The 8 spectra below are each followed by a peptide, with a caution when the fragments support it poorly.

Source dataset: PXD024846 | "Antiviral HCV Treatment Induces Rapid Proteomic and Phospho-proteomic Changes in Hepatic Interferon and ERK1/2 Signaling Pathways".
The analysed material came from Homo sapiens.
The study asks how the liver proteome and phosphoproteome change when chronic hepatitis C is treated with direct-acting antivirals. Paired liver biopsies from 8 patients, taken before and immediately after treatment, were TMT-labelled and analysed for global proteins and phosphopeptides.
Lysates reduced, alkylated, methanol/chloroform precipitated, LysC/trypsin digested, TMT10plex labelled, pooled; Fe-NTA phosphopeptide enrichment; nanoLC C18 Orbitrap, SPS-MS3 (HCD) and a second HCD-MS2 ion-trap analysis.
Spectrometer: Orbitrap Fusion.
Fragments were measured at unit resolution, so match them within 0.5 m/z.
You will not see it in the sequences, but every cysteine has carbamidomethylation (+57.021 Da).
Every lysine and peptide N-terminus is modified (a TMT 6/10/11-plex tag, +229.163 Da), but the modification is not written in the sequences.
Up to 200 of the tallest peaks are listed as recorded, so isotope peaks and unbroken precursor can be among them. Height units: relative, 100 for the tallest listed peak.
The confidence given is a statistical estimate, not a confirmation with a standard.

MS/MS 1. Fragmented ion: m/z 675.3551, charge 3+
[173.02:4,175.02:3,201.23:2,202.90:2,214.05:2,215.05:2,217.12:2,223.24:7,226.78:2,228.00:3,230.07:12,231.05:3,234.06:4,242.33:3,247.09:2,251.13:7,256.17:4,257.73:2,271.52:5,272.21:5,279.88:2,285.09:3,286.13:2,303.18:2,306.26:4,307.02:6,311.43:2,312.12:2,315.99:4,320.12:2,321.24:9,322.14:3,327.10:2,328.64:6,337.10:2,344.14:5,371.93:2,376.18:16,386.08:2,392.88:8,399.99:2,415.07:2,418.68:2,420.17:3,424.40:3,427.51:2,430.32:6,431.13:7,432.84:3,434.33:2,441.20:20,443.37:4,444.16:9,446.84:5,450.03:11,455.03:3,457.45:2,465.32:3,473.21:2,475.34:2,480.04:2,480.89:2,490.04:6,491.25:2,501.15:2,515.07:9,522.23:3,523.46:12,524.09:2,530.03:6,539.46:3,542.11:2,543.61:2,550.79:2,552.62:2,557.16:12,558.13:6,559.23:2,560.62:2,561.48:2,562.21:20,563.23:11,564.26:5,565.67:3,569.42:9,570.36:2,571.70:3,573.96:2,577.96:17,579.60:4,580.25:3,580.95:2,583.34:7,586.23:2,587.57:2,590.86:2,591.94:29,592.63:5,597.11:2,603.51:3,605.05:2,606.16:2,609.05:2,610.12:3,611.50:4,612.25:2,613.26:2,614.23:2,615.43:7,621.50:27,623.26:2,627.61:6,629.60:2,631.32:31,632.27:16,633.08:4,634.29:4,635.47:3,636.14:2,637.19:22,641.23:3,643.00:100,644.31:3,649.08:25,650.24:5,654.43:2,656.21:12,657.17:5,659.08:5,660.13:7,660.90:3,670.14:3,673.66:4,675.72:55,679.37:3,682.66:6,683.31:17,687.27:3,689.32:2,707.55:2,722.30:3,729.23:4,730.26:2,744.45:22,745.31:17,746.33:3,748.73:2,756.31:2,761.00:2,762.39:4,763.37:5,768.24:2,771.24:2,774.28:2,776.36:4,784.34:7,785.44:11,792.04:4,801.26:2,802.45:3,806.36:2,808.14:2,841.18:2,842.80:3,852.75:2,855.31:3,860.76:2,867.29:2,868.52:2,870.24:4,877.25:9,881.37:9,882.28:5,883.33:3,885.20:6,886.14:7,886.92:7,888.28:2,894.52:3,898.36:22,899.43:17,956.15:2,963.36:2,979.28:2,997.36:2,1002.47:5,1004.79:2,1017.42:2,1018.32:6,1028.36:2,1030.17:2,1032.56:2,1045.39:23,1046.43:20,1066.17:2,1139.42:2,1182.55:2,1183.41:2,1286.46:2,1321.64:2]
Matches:
1. NVNVQNFHIS(ph)WK, probability 0.99
Share of listed intensity explained: 32% | Observed mass: 2023.043 Da
Peak identities: [(643.00, "precursor-H3PO4^3+"), (631.32, "y3-H3PO4"), (591.94, "b8^2+"), (1045.39, "b7"), (898.36, "b6"), (744.45, "y4-H3PO4"), (562.21, "y2"), (683.31, "b10-H3PO4^2+"), (632.27, "y3-H3PO4 M+1"), (376.18, "y1"), (557.16, "b3"), (656.21, "b4"), (523.46, "b7^2+"), (450.03, "b6^2+"), (881.37, "y5-H3PO4"), (784.34, "b5"), (882.28, "y5-H3PO4 M+1"), (657.17, "b4 M+1"), (344.14, "b1"), (729.23, "y3"), (1182.55, "b8"), (730.26, "y3 M+1")]

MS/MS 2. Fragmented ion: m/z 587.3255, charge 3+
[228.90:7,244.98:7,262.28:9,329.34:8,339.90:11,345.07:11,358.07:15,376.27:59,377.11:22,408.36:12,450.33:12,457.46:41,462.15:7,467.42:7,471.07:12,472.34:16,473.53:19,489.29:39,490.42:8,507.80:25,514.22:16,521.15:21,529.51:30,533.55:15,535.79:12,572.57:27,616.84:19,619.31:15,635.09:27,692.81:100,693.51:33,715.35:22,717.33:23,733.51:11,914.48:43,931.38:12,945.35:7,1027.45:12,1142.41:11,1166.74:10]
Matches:
1. SIFS(ph)AVLDELK, probability 0.80
2. S(ph)IFSAVLDELK, probability 0.20
The doubt is over which residue is modified.
Observed mass: 1758.955 Da
Peak identities (best match): [(692.81, "b10^2+"), (376.27, "y1"), (914.48, "b6"), (457.46, "b6^2+"), (489.29, "y2"), (717.33, "b5-H3PO4"), (715.35, "y4-H2O"), (473.53, "y6^2+"), (616.84, "y9-H3PO4^2+"), (472.34, "y2-NH3"), (514.22, "b7^2+"), (408.36, "b5^2+"), (1027.45, "b7"), (1142.41, "b8"), (733.51, "y4"), (490.42, "y2 M+1"), (244.98, "y2^2+"), (945.35, "y6")]

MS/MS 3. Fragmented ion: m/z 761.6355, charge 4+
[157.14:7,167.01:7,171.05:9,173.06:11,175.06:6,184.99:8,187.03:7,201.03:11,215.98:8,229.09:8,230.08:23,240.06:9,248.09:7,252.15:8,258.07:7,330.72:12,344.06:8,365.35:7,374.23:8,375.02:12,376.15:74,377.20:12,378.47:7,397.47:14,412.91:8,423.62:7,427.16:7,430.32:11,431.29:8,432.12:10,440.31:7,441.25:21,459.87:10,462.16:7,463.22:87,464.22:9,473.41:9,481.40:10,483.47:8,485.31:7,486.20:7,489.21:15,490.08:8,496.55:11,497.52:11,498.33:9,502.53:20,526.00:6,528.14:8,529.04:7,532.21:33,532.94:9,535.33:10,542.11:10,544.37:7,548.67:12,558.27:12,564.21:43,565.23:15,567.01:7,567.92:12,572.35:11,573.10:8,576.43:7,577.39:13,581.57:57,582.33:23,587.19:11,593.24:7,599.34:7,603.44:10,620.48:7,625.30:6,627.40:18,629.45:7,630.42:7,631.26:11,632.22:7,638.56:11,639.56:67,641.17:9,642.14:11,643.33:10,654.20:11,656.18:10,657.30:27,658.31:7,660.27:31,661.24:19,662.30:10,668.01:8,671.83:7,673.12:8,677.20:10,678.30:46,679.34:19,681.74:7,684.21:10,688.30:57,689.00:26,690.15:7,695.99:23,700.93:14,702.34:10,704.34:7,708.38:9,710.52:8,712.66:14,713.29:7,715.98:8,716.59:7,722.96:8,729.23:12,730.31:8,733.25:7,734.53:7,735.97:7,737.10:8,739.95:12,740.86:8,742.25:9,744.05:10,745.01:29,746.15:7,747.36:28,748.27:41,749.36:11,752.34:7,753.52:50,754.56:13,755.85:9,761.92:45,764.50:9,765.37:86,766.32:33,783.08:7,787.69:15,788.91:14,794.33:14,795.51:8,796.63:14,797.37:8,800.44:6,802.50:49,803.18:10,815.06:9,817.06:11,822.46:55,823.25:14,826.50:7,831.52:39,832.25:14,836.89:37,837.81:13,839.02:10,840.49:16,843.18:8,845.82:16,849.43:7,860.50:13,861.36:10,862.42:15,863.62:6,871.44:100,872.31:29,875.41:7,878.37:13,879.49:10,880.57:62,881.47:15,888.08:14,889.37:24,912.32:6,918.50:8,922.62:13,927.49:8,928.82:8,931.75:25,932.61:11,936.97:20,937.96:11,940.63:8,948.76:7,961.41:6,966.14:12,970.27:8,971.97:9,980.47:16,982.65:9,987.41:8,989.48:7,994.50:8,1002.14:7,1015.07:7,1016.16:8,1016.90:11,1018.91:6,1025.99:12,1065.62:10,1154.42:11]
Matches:
1. GLQEHSIS(ph)VDLDSSLSSTLSNTSK, probability 0.90
2. GLQEHS(ph)ISVDLDSSLSSTLSNTSK, probability 0.10
The doubt is over which residue is modified.
Share of listed intensity explained: 33% | Observed mass: 3042.513 Da
Peak identities (best match): [(463.22, "y2"), (765.37, "y5"), (376.15, "y1"), (639.56, "b10-H3PO4^2+"), (880.57, "b14-H2O^2+"), (688.30, "b10^2+"), (753.52, "b12-H3PO4^2+"), (802.50, "b12^2+"), (678.30, "y4"), (564.21, "y3"), (836.89, "b13-H2O^2+"), (766.32, "y5 M+1"), (532.21, "b8-H3PO4^2+"), (747.36, "y5-H2O"), (657.30, "b4"), (889.37, "b14^2+"), (695.99, "b11-H3PO4^2+"), (679.34, "y4 M+1"), (840.49, "b14-H3PO4^2+"), (845.82, "b13^2+"), (565.23, "y3 M+1"), (794.33, "b5"), (878.37, "y6"), (377.20, "y1 M+1"), (464.22, "y2 M+1"), (994.50, "b7"), (940.63, "b16-H3PO4^2+"), (795.51, "b5 M+1"), (658.31, "b4 M+1"), (989.48, "b16^2+")]

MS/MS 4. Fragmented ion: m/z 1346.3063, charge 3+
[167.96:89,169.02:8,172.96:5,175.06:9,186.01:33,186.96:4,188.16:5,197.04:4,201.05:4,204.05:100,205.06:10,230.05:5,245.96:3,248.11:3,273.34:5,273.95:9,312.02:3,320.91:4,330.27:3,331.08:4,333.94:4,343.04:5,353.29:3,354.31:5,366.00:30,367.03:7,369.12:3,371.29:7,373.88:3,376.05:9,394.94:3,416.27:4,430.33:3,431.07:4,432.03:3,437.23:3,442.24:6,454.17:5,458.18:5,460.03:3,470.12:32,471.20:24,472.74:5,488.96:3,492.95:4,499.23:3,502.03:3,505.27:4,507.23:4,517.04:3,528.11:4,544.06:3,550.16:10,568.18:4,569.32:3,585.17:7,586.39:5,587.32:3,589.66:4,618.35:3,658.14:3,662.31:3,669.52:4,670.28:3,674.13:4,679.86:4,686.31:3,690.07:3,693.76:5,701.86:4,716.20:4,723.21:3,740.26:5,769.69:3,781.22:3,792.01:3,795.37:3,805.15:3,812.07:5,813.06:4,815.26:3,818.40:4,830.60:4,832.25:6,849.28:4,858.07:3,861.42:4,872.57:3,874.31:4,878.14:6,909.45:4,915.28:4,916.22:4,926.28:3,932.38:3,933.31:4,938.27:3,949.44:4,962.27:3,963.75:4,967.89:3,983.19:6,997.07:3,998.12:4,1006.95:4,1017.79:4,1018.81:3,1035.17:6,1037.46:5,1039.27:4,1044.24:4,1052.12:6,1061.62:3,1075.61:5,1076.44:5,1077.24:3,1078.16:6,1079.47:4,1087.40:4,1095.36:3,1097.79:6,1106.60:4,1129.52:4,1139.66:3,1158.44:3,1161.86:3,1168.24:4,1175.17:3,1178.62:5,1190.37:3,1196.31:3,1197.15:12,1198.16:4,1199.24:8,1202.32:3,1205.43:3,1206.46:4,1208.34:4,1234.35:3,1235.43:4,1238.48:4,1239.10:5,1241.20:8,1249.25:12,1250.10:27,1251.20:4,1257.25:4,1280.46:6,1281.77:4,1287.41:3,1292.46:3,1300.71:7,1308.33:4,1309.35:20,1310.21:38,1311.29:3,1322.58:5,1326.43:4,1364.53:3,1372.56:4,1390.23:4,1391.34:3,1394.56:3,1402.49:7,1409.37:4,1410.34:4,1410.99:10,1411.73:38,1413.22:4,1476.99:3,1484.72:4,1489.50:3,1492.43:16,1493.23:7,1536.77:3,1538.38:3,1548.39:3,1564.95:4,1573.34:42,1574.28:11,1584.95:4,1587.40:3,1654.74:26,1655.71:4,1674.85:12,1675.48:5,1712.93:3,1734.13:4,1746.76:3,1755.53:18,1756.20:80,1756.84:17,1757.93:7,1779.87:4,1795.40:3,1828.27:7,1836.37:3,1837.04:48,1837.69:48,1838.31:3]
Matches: not identified
Observed mass: 4035.897 Da

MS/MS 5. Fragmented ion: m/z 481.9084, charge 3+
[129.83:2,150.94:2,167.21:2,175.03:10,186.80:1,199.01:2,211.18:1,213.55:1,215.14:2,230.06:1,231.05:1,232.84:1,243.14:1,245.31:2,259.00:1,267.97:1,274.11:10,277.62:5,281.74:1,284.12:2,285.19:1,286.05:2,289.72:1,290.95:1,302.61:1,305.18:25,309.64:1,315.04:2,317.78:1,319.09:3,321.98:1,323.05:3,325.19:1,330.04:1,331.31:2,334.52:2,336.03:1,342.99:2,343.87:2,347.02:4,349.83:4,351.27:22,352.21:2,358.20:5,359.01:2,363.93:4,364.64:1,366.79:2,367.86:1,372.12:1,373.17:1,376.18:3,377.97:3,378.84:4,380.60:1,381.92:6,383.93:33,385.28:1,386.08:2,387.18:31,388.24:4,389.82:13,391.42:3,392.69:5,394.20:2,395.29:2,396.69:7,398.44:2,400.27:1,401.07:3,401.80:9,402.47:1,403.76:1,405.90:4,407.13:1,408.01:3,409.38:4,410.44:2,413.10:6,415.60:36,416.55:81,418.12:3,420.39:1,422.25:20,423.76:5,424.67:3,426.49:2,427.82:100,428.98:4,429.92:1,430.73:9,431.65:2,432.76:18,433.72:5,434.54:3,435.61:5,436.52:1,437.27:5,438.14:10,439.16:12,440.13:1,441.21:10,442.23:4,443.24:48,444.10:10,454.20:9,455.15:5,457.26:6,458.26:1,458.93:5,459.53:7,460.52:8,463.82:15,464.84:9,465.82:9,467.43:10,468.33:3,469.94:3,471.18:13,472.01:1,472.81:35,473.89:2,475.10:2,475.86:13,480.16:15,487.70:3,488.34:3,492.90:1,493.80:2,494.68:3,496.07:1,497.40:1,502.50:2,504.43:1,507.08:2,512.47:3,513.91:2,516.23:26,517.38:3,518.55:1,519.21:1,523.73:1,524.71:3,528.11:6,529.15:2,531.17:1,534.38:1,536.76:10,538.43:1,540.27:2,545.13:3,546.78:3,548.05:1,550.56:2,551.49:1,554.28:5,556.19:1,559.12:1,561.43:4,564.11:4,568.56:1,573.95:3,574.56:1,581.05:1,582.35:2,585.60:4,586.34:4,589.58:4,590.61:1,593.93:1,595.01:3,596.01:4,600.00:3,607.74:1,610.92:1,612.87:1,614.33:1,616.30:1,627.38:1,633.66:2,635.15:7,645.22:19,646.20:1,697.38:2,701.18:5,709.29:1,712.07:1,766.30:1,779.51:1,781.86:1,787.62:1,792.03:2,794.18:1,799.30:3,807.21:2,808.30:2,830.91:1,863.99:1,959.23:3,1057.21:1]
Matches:
1. QIT(ph)M(ox)EELVR, probability 0.99
Share of listed intensity explained: 26% | Observed mass: 1442.703 Da
Peak identities: [(443.24, "a2"), (415.60, "b5-H3PO4^2+"), (387.18, "y3"), (516.23, "y4"), (351.27, "b4-H3PO4^2+"), (645.22, "y5"), (475.86, "precursor-H2O^3+"), (471.18, "b2"), (274.11, "y2"), (536.76, "b7-H3PO4^2+"), (175.03, "y1"), (438.14, "y7-H3PO4^2+"), (454.20, "b2-NH3"), (358.20, "b1"), (554.28, "b3-H3PO4"), (388.24, "y3 M+1"), (517.38, "y4 M+1"), (799.30, "b4"), (472.01, "b2 M+1"), (646.20, "y5 M+1")]

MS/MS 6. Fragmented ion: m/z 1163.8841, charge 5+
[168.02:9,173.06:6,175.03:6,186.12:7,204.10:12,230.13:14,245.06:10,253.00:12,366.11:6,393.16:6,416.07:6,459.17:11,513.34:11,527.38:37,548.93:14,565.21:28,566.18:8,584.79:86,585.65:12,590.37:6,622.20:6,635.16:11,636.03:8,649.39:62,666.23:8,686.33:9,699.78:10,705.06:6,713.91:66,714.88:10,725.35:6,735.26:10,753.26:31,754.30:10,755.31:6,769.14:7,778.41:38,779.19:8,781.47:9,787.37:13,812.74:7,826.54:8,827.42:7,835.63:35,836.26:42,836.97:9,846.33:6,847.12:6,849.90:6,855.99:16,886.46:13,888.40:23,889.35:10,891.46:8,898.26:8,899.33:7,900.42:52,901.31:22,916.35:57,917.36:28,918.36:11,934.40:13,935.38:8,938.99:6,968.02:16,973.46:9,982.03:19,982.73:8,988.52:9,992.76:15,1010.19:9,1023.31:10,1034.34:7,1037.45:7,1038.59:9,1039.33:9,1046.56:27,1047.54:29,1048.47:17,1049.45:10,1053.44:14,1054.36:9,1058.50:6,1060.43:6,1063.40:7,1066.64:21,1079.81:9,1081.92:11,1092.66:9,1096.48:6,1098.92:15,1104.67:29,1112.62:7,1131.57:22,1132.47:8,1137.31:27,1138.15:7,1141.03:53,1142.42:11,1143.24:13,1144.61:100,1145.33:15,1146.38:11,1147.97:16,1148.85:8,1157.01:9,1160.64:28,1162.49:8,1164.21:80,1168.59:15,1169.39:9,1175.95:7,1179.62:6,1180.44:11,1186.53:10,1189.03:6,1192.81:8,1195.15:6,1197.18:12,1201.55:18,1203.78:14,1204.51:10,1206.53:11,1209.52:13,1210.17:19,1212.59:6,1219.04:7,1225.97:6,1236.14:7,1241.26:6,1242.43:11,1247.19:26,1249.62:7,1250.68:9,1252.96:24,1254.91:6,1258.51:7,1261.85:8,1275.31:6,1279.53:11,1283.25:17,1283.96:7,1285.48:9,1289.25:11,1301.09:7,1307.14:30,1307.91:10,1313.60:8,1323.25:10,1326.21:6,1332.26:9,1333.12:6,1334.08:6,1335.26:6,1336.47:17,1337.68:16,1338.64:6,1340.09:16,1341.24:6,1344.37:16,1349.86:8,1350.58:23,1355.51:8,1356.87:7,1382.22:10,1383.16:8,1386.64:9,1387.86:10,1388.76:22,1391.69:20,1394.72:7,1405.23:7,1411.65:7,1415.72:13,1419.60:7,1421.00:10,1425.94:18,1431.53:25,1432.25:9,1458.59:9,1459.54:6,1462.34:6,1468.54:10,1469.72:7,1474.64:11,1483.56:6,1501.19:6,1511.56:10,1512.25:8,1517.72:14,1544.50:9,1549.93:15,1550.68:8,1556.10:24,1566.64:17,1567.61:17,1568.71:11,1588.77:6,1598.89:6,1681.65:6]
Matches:
1. YGDTSYHDEEEDEYEAEDDEEEEDEGRKDS(ph)DTESSDLFTNLNLGR, probability 0.80
2. YGDTSYHDEEEDEYEAEDDEEEEDEGRKDSDT(ph)ESSDLFTNLNLGR, probability 0.10
3. YGDTSYHDEEEDEYEAEDDEEEEDEGRKDSDTES(ph)SDLFTNLNLGR, probability 0.05
The doubt is over which residue is modified.
Observed mass: 5814.384 Da
Peak identities (best match): [(1144.61, "precursor-H3PO4^5+"), (584.79, "b8^2+"), (713.91, "b10^2+"), (649.39, "b9^2+"), (916.35, "b6"), (900.42, "b13^2+"), (836.26, "b12^2+"), (778.41, "b11^2+"), (527.38, "b7^2+"), (753.26, "b5"), (1047.54, "y9"), (565.21, "b3"), (917.36, "b6 M+1"), (1046.56, "b15^2+"), (888.40, "a6"), (982.03, "b14^2+"), (1566.64, "y14"), (1048.47, "y9 M+1"), (1567.61, "y14 M+1"), (1053.44, "b7"), (787.37, "y7"), (934.40, "y8"), (459.17, "y4"), (1081.92, "b16^2+"), (754.30, "b5 M+1"), (735.26, "b5-H2O"), (686.33, "y6"), (1054.36, "b7 M+1"), (1332.26, "y21^2+"), (666.23, "b4"), (935.38, "y8 M+1"), (566.18, "b3 M+1"), (1405.23, "y23-H3PO4^2+"), (1249.62, "y11"), (725.35, "a5"), (1598.89, "y26-H3PO4^2+"), (1681.65, "y15"), (175.03, "y1"), (173.06, "y3^2+"), (393.16, "b1")]

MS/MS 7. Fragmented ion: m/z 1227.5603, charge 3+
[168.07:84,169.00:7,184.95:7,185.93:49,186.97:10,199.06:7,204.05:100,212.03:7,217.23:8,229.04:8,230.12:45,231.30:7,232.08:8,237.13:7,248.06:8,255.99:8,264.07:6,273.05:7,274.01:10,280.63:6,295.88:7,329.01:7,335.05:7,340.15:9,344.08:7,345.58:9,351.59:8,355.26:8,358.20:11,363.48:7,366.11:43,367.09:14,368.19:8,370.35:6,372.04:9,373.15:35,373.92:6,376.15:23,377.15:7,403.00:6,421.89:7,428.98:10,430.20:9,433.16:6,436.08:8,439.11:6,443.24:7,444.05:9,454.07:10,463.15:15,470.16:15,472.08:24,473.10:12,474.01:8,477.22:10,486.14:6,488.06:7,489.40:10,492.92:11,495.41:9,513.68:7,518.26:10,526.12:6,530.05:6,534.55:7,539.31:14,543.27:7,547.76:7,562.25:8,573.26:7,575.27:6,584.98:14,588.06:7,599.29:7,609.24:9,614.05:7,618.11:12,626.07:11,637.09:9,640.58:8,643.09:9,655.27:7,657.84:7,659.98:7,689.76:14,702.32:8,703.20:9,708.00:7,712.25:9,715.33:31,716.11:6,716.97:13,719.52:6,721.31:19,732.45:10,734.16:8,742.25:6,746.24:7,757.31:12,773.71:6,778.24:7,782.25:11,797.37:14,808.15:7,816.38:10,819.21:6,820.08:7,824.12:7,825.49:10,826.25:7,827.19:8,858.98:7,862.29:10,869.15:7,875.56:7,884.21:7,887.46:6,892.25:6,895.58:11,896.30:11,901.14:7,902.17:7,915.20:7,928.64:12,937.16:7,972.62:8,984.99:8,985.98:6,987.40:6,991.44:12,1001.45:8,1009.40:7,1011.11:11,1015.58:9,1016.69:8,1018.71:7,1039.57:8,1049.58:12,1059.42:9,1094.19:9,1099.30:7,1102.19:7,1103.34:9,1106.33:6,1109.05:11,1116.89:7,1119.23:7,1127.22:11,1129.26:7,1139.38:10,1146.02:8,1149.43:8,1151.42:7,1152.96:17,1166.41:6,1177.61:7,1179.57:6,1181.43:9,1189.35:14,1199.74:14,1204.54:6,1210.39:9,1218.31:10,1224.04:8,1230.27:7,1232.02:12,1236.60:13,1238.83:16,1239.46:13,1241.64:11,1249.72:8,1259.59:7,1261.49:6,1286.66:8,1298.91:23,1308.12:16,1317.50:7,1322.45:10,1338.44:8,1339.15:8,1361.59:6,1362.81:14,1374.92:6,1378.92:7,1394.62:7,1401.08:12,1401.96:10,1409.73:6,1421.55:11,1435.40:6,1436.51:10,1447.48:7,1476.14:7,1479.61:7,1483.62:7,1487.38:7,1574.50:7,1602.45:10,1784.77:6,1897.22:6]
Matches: none found
Observed mass: 3679.659 Da

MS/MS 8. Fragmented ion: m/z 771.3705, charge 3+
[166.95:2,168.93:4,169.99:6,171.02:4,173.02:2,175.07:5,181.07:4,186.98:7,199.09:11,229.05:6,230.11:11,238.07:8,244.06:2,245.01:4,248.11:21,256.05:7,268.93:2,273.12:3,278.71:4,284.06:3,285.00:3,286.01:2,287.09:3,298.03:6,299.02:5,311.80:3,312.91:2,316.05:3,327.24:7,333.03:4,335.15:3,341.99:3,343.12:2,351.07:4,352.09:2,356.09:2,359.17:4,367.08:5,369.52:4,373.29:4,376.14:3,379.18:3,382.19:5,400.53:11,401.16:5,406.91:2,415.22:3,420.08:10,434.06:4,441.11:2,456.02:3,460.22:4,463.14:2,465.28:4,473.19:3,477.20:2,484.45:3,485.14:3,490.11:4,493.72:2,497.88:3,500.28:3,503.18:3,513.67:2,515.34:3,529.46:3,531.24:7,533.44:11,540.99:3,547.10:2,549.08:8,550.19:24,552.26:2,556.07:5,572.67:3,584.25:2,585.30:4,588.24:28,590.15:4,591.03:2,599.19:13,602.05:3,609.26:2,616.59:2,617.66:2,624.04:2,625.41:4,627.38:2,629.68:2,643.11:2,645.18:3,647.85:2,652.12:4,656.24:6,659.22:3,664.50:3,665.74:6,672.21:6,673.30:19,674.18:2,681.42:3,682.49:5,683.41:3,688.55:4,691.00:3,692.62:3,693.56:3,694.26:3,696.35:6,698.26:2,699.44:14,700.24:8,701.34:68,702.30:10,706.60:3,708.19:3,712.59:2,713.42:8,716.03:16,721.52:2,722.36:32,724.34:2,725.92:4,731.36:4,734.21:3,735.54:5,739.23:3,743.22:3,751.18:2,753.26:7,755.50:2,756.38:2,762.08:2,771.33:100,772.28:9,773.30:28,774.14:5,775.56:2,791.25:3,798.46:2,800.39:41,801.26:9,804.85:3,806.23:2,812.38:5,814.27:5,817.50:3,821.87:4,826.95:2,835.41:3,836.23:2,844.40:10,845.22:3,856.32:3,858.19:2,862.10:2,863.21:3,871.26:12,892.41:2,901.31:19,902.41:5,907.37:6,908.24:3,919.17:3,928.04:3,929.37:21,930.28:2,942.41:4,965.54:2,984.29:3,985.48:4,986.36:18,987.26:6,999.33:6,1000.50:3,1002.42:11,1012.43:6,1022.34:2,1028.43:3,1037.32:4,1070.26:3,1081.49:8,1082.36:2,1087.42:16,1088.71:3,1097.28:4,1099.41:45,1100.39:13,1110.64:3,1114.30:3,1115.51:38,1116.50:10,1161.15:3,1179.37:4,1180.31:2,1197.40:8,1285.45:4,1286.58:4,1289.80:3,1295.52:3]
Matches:
1. ETAGLVEGEPTGAGGGS(ph)LSASR, probability 0.95
Share of listed intensity explained: 29% | Observed mass: 2311.090 Da
Peak identities: [(701.34, "b5"), (800.39, "b6"), (1115.51, "b9"), (588.24, "b4"), (929.37, "b7"), (673.30, "a5"), (986.36, "b8"), (599.19, "y13^2+"), (871.26, "y9"), (1002.42, "y12-H3PO4"), (844.40, "y10-H3PO4"), (1116.50, "b9 M+1"), (702.30, "b5 M+1"), (420.08, "y4"), (801.26, "b6 M+1"), (700.24, "y6"), (1197.40, "y13"), (531.24, "b3"), (999.33, "y11"), (987.26, "b8 M+1"), (175.07, "y1"), (814.27, "y8"), (359.17, "b1"), (942.41, "y10"), (460.22, "b2"), (845.22, "y10-H3PO4 M+1"), (1000.50, "y11 M+1"), (930.28, "b7 M+1")]